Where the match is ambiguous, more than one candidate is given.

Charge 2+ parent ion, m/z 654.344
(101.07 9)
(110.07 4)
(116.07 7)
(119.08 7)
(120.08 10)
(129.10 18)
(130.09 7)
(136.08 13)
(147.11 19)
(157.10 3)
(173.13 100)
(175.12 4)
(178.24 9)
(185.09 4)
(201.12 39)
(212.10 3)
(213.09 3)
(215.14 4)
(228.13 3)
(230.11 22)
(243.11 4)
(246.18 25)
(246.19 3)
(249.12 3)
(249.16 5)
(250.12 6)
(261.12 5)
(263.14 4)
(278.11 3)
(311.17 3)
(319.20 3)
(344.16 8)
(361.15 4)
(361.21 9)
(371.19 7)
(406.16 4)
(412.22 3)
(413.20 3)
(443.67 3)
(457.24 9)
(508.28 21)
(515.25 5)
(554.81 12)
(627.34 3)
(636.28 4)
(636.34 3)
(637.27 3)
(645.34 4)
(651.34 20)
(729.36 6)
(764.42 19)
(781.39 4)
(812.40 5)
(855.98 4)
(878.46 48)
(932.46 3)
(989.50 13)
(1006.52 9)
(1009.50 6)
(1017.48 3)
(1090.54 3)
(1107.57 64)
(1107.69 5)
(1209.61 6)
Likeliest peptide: TVTQNLE(me)FDVK [90%]
Mods: methylation on E7
Elemental formula: C58H94N14O20
Matched intensity: 75%
Cleavages seen: 9 of 10
Stretches of unproven order: T1-V2
Peak assignments:
ion	m/z
y1	147.11
y2	246.18
y3	361.21
y4	508.28
y5	651.34
y6	764.42
y7	878.46
y8	1006.52
y9	1107.57
b2	201.12
y1-H2O	129.10
y1-NH3	130.09
y8-NH3	989.50
y9-NH3	1090.54
b4-H2O	412.22
b4-NH3	413.20
a2	173.13
precursor-H2O^2	645.34
int(TQ-H2O)	212.10
int(NL)	228.13
int(TQ)	230.11
int(QN)	243.11
int(TQN)	344.16
int(NLE(me))	371.19
int(E(me)FD)	406.16
int(TQNL)	457.24
Q immonium	101.07
F immonium	120.08

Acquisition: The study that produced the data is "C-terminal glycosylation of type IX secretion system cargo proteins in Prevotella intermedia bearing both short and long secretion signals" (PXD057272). Sampled organism(s): Prevotella intermedia ATCC 25611 = DSM 20706. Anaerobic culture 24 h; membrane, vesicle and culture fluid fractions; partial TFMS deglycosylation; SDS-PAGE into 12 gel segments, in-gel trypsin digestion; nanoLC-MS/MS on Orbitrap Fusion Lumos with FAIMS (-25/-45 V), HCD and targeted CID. Sample conditions: strain: ATCC 25611; medium: brain-heart infusion and tryptic soy broth with hemin, vitamin K and cysteine; time: 24 h growth. enzyme=trypsin. Spectra from Orbitrap Fusion Lumos, fragmentation method HCD.